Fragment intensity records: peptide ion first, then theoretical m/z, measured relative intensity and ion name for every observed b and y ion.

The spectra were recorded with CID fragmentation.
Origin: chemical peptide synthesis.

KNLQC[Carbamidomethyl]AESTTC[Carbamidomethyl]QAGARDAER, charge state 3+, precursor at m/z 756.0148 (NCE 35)
BEGIN PEAKS
[243.145,2] (b2)
[304.162,1] (y2)
[356.229,5] (b3)
[358.181,1] (b6++)
[359.186,1] (y6++)
[375.199,16] (y3)
[423.215,2] (y8++)
[466.219,1] (b8++)
[484.288,1] (b4)
[487.244,2] (y9++)
[490.226,2] (y4)
[567.259,2] (y10++)
[567.266,2] (b10++)
[617.783,2] (y11++)
[644.318,3] (b5)
[646.327,2] (y5)
[647.282,2] (b11++)
[668.307,7] (y12++)
[711.823,30] (y13++)
[715.356,4] (b6)
[717.364,2] (y6)
[746.830,13] (b13++)
[774.385,1] (y7)
[775.340,1] (b14++)
[776.344,17] (y14++)
[810.859,1] (b15++)
[811.863,30] (y15++)
[844.398,6] (b7)
[845.422,1] (y8)
[888.909,2] (b16++)
[891.878,76] (y16++)
[931.430,2] (b8)
[946.423,33] (b17++)
[955.908,38] (y17++)
[1012.450,67] (y18++)
[1032.478,2] (b9)
[1046.463,16] (b19++)
[1069.471,100] (y19++)
[1133.512,2] (y10)
[1133.526,2] (b10)
[1234.559,1] (y11)
[1293.556,1] (b11)
[1335.607,1] (y12)
[1421.615,1] (b12)
[1422.639,1] (y13)
[1620.710,1] (b15)
END PEAKS

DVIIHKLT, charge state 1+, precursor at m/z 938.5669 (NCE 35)
BEGIN PEAKS
[328.187,2] (b3)
[361.245,4] (y3)
[441.271,3] (b4)
[498.303,13] (y4)
[578.330,28] (b5)
[611.388,6] (y5)
[706.425,67] (b6)
[724.472,3] (y6)
[819.509,100] (b7)
[823.540,7] (y7)
END PEAKS

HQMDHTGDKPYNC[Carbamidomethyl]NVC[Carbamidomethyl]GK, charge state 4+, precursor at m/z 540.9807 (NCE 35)
BEGIN PEAKS
[199.086,1] (b3++)
[204.134,5] (y2)
[217.089,1] (b5+++)
[232.120,1] (y4++)
[266.125,10] (b2)
[269.778,2] (b7+++)
[289.142,1] (y5++)
[308.121,7] (b8+++)
[325.129,19] (b5++)
[364.165,15] (y3)
[369.157,10] (y6++)
[375.653,10] (b6++)
[383.170,3] (b10+++)
[404.164,3] (b7++)
[426.179,7] (y7++)
[452.201,8] (y11+++)
[461.677,9] (b8++)
[463.233,14] (y4)
[471.208,9] (y12+++)
[475.539,11] (b12+++)
[504.891,48] (y13+++)
[512.192,38] (b4)
[525.725,51] (b9++)
[528.882,100] (b13+++)
[550.577,8] (y14+++)
[556.237,8] (y9++)
[574.251,7] (b10++)
[577.276,17] (y5)
[599.919,14] (b15+++)
[632.599,25] (y16+++)
[649.251,15] (b5)
[653.263,14] (b16+++)
[655.783,10] (b11++)
[672.270,77] (b17+++)
[675.285,15] (y17+++)
[706.308,50] (y12++)
[737.307,38] (y6)
[750.299,5] (b6)
[756.832,49] (y13++)
[792.820,2] (b13++)
[825.362,3] (y14++)
[849.841,3] (b14++)
[851.350,9] (y7)
[882.875,5] (y15++)
[899.375,3] (b15++)
[922.347,1] (b8)
[948.395,1] (y16++)
[979.391,1] (b16++)
[1007.901,1] (b17++)
[1014.413,1] (y8)
[1111.466,3] (y9)
[1310.558,1] (b11)
END PEAKS

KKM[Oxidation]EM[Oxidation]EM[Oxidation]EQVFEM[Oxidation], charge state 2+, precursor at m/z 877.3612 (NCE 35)
BEGIN PEAKS
[257.197,1] (b2)
[295.096,3] (y2)
[404.233,1] (b3)
[405.180,1] (b6++)
[442.164,16] (y3)
[533.275,3] (b4)
[541.233,6] (y4)
[543.219,2] (b8++)
[607.249,2] (b9++)
[656.783,7] (b10++)
[669.291,4] (y5)
[680.311,5] (b5)
[730.317,25] (b11++)
[794.838,76] (b12++)
[798.334,2] (y6)
[809.353,7] (b6)
[813.314,100] (y12++)
END PEAKS

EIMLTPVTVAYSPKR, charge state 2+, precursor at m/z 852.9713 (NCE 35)
BEGIN PEAKS
[243.134,1] (b2)
[303.214,1] (y2)
[374.174,5] (b3)
[400.267,3] (y3)
[461.261,1] (y8++)
[487.258,9] (b4)
[487.299,9] (y4)
[559.322,7] (y10++)
[588.306,7] (b5)
[609.846,9] (y11++)
[650.362,8] (y5)
[666.388,6] (y12++)
[685.359,2] (b6)
[721.399,17] (y6)
[731.908,15] (y13++)
[765.915,1] (b14++)
[784.427,2] (b7)
[788.450,8] (y14++)
[820.468,13] (y7)
[885.475,1] (b8)
[921.515,10] (y8)
[984.543,9] (b9)
[1020.584,2] (y9)
[1055.581,1] (b10)
[1117.636,100] (y10)
[1218.644,29] (b11)
[1218.684,29] (y11)
[1305.676,1] (b12)
[1331.768,4] (y12)
[1402.729,1] (b13)
[1462.809,3] (y13)
[1530.824,1] (b14)
[1575.893,1] (y14)
END PEAKS

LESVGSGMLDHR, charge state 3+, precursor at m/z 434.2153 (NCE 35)
BEGIN PEAKS
[156.593,4] (y2++)
[175.119,2] (y1)
[214.106,1] (y3++)
[243.134,100] (b2)
[270.648,6] (y4++)
[312.178,27] (y2)
[330.166,7] (b3)
[336.168,2] (y5++)
[364.679,6] (y6++)
[408.195,9] (y7++)
[427.205,4] (y3)
[429.234,1] (b4)
[540.289,15] (y4)
[563.763,1] (b11++)
[573.288,1] (b6)
[594.277,57] (y11++)
[630.309,2] (b7)
[671.329,2] (y5)
[728.351,4] (y6)
[761.350,2] (b8)
[815.383,1] (y7)
[872.404,6] (y8)
[874.434,1] (b9)
[971.473,1] (y9)
[989.461,1] (b10)
END PEAKS

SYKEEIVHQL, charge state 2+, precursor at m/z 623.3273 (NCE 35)
BEGIN PEAKS
[251.103,4] (b2)
[260.160,15] (y2)
[305.190,1] (y5++)
[319.145,1] (b5++)
[375.687,1] (b6++)
[379.198,8] (b3)
[397.219,58] (y3)
[425.221,1] (b7++)
[434.232,1] (y7++)
[493.751,15] (b8++)
[496.288,31] (y4)
[498.280,100] (y8++)
[508.240,26] (b4)
[557.780,92] (b9++)
[579.811,11] (y9++)
[609.372,25] (y5)
[637.283,14] (b5)
[738.414,31] (y6)
[750.367,28] (b6)
[849.435,59] (b7)
[867.457,64] (y7)
[986.494,55] (b8)
[995.552,20] (y8)
[1114.553,1] (b9)
END PEAKS

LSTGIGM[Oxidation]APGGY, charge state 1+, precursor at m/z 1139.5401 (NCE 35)
BEGIN PEAKS
[359.193,1] (b4)
[393.177,69] (y4)
[464.214,43] (y5)
[472.277,4] (b5)
[529.298,21] (b6)
[611.249,8] (y6)
[668.271,61] (y7)
[676.333,12] (b7)
[747.371,100] (b8)
[781.355,17] (y8)
[838.376,41] (y9)
[844.423,9] (b9)
[901.445,13] (b10)
[939.424,89] (y10)
[958.466,71] (b11)
[1026.456,10] (y11)
END PEAKS

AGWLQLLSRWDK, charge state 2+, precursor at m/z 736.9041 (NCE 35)
BEGIN PEAKS
[262.140,12] (y2)
[315.145,33] (b3)
[428.229,23] (b4)
[448.219,17] (y3)
[459.264,5] (y7++)
[513.298,6] (b9++)
[523.293,13] (y8++)
[556.288,13] (b5)
[579.835,23] (y9++)
[604.320,30] (y4)
[606.338,11] (b10++)
[669.372,20] (b6)
[672.875,32] (y10++)
[691.352,100] (y5)
[701.385,27] (y11++)
[782.456,17] (b7)
[804.436,75] (y6)
[869.488,6] (b8)
[917.520,77] (y7)
[1025.589,37] (b9)
[1045.579,61] (y8)
[1158.663,14] (y9)
[1211.668,28] (b10)
[1326.695,54] (b11)
[1344.742,11] (y10)
END PEAKS